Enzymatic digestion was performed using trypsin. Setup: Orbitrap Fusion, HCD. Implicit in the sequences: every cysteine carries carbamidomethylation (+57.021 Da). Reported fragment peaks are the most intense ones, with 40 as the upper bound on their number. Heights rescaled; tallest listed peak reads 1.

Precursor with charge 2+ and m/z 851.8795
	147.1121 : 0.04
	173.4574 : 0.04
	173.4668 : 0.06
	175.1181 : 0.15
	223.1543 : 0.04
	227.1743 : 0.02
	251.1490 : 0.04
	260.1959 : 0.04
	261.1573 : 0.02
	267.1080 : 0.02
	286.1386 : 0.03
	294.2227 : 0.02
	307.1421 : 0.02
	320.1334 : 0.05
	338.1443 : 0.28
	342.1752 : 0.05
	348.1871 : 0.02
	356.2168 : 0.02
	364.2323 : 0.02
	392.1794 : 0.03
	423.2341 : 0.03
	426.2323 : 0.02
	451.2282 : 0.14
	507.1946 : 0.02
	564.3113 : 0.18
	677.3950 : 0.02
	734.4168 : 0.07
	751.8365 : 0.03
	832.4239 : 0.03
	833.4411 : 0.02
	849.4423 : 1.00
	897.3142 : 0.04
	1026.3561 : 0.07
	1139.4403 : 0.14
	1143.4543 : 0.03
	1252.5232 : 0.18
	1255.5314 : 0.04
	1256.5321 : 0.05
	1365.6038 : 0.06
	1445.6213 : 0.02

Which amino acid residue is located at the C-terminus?
Arginine (R)

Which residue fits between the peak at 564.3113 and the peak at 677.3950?
Between the peaks lies a gap of 113.0837, matching leucine or isoleucine (L/I), for which the residue mass is 113.0841.

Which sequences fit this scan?
AEHIILECTECGDR [confident, 99%]

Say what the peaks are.
b3 at 338.1443, b5 at 564.3113, y10 at 1252.5232, y1 at 175.1181, b4 at 451.2282, y9 at 1139.4403, y8 at 1026.3561, y11 at 1365.6038, b3-H2O at 320.1334, y7 at 897.3142, int. HI-CO at 223.1543, int. HI at 251.1490, y12^2 at 751.8365, a4 at 423.2341, int. EH at 267.1080, y4 at 507.1946, int. HII at 364.2323, int. II at 227.1743, int. ILE at 356.2168, b6 at 677.3950

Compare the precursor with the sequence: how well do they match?
Computed m/z 851.8798, giving -0.4 ppm error.

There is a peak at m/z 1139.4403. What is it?
The peak at m/z 1139.4403 is y9: the last 9 residues (LECTECGDR), charge 1+.